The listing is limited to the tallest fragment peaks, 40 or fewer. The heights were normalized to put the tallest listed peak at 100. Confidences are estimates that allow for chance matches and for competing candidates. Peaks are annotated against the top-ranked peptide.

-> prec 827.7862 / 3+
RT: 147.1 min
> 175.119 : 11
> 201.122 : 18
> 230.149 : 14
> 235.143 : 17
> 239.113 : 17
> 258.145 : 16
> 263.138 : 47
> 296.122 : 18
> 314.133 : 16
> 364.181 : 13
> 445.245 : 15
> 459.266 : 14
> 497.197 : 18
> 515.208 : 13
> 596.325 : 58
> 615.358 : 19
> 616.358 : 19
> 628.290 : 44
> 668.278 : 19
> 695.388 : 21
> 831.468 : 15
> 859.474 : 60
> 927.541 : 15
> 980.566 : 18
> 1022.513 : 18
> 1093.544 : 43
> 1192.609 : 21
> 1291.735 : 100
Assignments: y1 = 175.119, y4 = 459.266, y5 = 596.325, y6 = 695.388, y9 = 980.566, y12 = 1291.735, y17 2+ = 927.541, b3 = 314.133, b5 = 515.208, b6 = 628.290, b3-H2O = 296.122, b5-H2O = 497.197, b7-NH3 = 668.278, internal TK = 230.149
Sequences that fit:
1. [-17.0265]-QTTSNIGYLTKPTLTALVHGLNR (90%)
Intensity explained: 53% | Bonds covered: 9 of 22 | Source protein: 26S proteasome regulatory subunit RPN11, putative (PBANKA_1144000, A0A509APS4) | Residues: 178-200 | Organism: Plasmodium berghei | Observed mass: 2480.337 Da

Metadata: Protease for the digest: trypsin. Measured on Q Exactive Plus.